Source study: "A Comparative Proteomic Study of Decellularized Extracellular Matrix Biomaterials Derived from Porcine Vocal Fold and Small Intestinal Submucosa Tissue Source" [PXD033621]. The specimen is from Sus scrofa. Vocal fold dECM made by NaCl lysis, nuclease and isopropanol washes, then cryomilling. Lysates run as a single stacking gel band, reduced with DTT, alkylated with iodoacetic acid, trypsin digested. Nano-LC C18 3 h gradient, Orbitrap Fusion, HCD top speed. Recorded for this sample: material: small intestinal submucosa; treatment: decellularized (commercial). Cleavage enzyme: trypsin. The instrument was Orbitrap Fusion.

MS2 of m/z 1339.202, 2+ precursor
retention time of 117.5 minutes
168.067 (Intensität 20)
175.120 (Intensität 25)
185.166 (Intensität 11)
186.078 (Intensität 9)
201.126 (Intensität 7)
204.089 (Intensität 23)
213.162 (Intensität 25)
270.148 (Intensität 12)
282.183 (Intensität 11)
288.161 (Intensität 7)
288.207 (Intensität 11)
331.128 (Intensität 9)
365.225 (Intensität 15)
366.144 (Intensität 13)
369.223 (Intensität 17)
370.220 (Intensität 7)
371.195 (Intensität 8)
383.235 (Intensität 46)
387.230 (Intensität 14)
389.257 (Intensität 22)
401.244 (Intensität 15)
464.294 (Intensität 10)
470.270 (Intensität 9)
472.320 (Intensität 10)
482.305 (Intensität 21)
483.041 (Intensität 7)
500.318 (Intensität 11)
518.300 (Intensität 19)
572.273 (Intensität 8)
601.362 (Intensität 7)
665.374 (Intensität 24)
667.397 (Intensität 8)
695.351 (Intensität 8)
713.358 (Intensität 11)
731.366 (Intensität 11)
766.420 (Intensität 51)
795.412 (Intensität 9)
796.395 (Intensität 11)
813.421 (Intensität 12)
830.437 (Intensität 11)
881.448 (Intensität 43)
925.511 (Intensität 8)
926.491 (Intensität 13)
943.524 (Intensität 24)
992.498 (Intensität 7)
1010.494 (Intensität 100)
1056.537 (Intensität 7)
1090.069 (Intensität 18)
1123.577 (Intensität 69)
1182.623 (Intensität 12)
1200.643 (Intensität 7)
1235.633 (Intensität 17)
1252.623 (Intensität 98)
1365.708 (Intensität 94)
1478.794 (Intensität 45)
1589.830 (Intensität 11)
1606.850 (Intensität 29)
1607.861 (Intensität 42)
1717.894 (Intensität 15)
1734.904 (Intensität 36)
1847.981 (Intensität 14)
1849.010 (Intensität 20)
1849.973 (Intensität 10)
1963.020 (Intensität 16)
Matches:
  VISTVTNN[Deamidated]IQQIIEIEDTFETLR (80%)
  VISTVTN[Deamidated]NIQQIIEIEDTFETLR (15%)
Observed mass: 2676.389 Da
Fragment annotation (top candidate):
175.120 → y1
288.207 → y2
389.257 → y3
518.300 → y4
665.374 → y5
766.420 → y6
881.448 → y7
1010.494 → y8
1123.577 → y9
1252.623 → y10
1365.708 → y11
1478.794 → y12
1606.850 → y13
1734.904 → y14
1847.981 → y15
1963.020 → y16
213.162 → b2
401.244 → b4
500.318 → b5
601.362 → b6
830.437 → b8
943.524 → b9
1589.830 → y13-17
795.412 → y13-17^2
1717.894 → y14-17
282.183 → b3-18
383.235 → b4-18
482.305 → b5-18
925.511 → b9-18
926.491 → b9-17
1182.623 → b11-17
185.166 → a2
472.320 → a5
201.126 → int IS
270.148 → int STV-18
288.161 → int STV
331.128 → int TNN[Deamidated]
1607.861 → y13 M+1